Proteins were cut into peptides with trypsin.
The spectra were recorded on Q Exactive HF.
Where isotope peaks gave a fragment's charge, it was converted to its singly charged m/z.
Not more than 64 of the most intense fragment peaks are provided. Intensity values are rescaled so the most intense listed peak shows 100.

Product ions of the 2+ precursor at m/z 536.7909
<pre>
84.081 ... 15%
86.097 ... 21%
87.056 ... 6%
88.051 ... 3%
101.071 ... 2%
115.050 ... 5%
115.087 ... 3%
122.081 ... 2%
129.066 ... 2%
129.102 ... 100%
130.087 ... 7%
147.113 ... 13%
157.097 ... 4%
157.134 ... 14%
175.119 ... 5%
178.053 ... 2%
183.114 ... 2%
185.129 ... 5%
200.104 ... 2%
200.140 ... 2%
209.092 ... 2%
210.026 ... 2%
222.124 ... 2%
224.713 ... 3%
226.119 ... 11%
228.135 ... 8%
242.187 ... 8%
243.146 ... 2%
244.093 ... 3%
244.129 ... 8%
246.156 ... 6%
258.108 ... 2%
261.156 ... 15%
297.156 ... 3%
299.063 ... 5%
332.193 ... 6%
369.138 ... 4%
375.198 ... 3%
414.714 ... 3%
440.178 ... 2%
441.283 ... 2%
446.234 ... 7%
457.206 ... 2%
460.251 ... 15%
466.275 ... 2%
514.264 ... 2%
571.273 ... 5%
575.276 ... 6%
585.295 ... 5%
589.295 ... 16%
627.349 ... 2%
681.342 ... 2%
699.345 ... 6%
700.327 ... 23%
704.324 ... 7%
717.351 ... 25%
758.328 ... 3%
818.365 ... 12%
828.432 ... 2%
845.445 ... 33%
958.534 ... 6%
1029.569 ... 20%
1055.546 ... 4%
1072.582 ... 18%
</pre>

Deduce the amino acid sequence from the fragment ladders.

For precursor m/z 536.7909 and charge 2+: neutral mass 1071.567 Da.

Start at 19.018 (water plus a proton) and follow the y series from the C-terminus:
y1 147.113: +128.095 = K
y2 261.156: +114.043 = N
y3 332.193: +71.037 = A
y? 460.251: +128.058 = maybe Q, or A + G; order not shown
y? 589.295: +129.044 = E
y? 717.351: +128.056 = Q
y? 845.445: +128.094 = K
y? 958.534: +113.089 = L/I
Whole peptide (MH+) minus the last y ion: 114.04 = possibly N, or G + G

b-ion ladder, read starting at the N-terminus, from a single proton (1.007):
b? 115.050: +114.043 = possibly N, or G + G
b? 228.135: +113.085 = L/I

These singly charged ions give only part of the sequence: [114.043 Da]LKQE[128.058 Da]ANK. Mass does not tell L from I, so L stands for either.

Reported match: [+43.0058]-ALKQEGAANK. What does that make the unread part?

The gap of 114.043 is [+43.0058]-A, calculated 114.043.
The gap of 128.058 is GA, calculated 128.059.
Peptide mass: 1071.567 Da (calculated).

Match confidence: probable, 90%
Ion assignments:
129.102  y1-H2O
845.445  y8
717.351  y7
700.327  y7-NH3
86.097  L/I immonium
1072.582  precursor
589.295  y6
84.081  K-NH3 immonium
261.156  y2
460.251  y5
147.113  y1
242.187  internal-LK
228.135  b2
244.129  y2-NH3
130.087  y1-NH3
332.193  y3
958.534  y9
699.345  y7-H2O
87.056  a1
115.050  b1
414.714  y8-NH3²⁺
258.108  internal-QE
466.275  b4-H2O
200.140  a2
243.146  y2-H2O
129.066  internal-GA
101.071  Q immonium
200.104  internal-GAA